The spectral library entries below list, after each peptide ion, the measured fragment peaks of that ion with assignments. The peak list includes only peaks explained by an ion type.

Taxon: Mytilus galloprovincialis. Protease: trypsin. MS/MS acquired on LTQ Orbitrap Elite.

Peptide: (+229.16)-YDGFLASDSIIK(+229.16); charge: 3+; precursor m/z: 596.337
120.08   27 Imm-F
136.08   11 Imm-Y
230.17   39 tag ion
376.28   55 y1+
489.36   66 y2+
565.28   44 b3+
602.44   15 y3+
684.35   50 a4+
712.35   100 b4+
825.44   58 b5+
Certainty: 0.99

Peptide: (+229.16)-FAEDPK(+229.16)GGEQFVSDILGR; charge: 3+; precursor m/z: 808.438
120.08   13 Imm-F
158.09   7 y1-NH3+
175.12   25 y1+
215.11   11 y2-NH3+
230.17   90 tag ion
232.14   12 y2+
328.20   5 y3-NH3+
345.22   10 y3+
349.24   18 a1+
377.24   22 b1+
420.28   6 a2+
448.28   19 b2+
458.31   59 y4+
549.32   7 a3+
556.31   5 y5-NH3+
573.33   5 y5+
577.32   23 b3+
660.37   12 y6+
692.34   100 b4+
906.50   11 y8+
1017.55   4 y9-NH3+
1034.56   5 y9+
1220.62   7 y11+
1277.65   20 y12+
1664.85   12 b11+
1731.96   50 y14+
1965.98   19 b14+
Certainty: 0.99